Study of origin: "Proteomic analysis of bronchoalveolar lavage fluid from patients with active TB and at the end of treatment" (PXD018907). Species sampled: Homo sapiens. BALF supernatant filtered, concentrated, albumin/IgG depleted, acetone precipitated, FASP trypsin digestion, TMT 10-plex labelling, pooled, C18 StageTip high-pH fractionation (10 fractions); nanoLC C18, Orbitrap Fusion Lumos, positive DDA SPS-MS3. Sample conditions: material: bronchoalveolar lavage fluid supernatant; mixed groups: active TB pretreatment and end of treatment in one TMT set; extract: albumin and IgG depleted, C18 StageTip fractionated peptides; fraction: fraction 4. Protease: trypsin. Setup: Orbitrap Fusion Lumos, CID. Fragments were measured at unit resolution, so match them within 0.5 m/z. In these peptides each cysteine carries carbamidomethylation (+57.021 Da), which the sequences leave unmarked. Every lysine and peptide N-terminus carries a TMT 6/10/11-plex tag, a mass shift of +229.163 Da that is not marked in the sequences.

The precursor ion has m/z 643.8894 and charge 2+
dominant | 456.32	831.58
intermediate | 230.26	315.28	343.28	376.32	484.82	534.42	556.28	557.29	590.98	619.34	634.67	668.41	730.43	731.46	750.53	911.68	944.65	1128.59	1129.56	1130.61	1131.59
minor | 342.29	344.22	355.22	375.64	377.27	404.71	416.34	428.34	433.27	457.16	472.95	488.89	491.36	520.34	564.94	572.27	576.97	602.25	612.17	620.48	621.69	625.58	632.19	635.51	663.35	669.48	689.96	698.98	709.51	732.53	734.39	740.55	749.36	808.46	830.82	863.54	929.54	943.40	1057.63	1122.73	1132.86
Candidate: NLVEEPK
Confidence: 70%
Close rivals: none in contention
Neutral mass: 1285.764 Da
Matched peaks:
376.32,y1
377.27,y1 iso1
556.28,b3
602.25,y3
668.41,b4-NH3
669.48,b4-NH3 iso1
731.46,y4
732.53,y4 iso1
911.68,b6